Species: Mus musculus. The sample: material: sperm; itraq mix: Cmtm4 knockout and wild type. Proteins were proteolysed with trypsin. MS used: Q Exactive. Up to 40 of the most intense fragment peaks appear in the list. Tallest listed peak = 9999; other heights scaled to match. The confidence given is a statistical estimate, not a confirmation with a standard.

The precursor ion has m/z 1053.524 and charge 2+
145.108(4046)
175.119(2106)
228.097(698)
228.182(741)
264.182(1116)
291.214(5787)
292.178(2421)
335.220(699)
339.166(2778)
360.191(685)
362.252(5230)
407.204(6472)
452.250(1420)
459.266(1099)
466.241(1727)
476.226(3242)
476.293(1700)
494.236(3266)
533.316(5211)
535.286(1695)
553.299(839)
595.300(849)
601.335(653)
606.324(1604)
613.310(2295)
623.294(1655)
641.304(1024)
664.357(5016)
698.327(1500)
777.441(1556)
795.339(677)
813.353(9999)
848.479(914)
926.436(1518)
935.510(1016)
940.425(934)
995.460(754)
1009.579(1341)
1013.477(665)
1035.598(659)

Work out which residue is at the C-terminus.
K, lysine.

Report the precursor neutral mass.
The neutral mass is 2105.033 Da, from (m/z − 1.00728) × 2.

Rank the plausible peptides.
[iTRAQ4plex]-FDSFGDLSSASAIMGNAK[iTRAQ4plex]
Confidence: 99%

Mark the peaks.
291.214 y1
362.252 y2
476.293 y3
533.316 y4
664.357 y5
777.441 y6
848.479 y7
935.510 y8
292.178 b1
407.204 b2
494.236 b3
641.304 b4
698.327 b5
813.353 b6
926.436 b7
1013.477 b8
459.266 y3-NH3
476.226 b3-H2O
623.294 b4-H2O
795.339 b6-H2O
995.460 b8-H2O
264.182 a1
466.241 a3
613.310 a4
145.108 cleaved tag

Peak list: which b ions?
b1, b2, b3, b4, b5, b6, b7 and b8.

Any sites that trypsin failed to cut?
Zero missed sites.

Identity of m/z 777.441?
At m/z 777.441 the ion is y6, which denotes the last 6 residues (IMGNAK), charge 1+.

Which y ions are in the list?
y1, y2, y3, y4, y5, y6, y7 and y8.